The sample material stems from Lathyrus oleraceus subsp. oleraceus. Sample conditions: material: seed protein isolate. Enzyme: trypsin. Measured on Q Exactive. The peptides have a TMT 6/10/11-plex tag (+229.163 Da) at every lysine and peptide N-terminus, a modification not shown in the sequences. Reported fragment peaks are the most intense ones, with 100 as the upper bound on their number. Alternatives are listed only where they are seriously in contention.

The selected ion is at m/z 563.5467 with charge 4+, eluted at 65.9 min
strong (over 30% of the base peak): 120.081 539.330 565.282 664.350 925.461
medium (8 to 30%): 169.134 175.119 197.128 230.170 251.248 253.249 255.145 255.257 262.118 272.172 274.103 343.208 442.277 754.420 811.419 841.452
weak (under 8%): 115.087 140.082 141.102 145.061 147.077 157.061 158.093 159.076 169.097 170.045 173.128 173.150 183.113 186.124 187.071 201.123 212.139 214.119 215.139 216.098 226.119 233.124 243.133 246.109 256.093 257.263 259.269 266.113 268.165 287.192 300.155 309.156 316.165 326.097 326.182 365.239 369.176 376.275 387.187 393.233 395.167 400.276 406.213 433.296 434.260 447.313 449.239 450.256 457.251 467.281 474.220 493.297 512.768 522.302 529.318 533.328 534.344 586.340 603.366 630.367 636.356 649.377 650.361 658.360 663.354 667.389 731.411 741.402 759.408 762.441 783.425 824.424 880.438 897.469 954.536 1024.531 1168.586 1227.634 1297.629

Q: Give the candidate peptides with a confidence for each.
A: YGDVFNVSGELSSQPVAPR, near certain, 99%

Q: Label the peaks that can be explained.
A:
565.282: b3
539.330: y5
664.350: b4
120.081: Imm-F
925.461: b6
811.419: b5
255.145: y2-NH3
841.452: y8
343.208: y3
442.277: y4
230.170: tag ion
274.103: int. SGE
272.172: y2
197.128: int. PV
169.134: int. PV-CO
175.119: y1
754.420: y7
262.118: int. FN
326.182: y3-NH3
145.061: int. SG
187.071: int. GE
783.425: a5
636.356: a4
650.361: y6-NH3
186.124: int. NV-CO
954.536: y9
393.233: b1
268.165: int. PVA
450.256: b2
897.469: a6
667.389: y6
169.097: int. AP
1024.531: b7
214.119: int. NV
201.123: int. LS
216.098: int. SQ
1227.634: y12
243.133: int. EL
141.102: int. AP-CO
365.239: a1
158.093: y1-NH3
522.302: y5-NH3
159.076: int. GE-CO
387.187: int. SGEL
300.155: int. GEL
183.113: int. LS-H2O
824.424: y8-NH3
256.093: int. SGE-H2O
173.128: int. LS-CO
226.119: int. QP
215.139: int. EL-CO
1297.629: b10
1168.586: b9

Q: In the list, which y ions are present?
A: y1, y2, y3, y4, y5, y6, y7, y8, y9 and y12.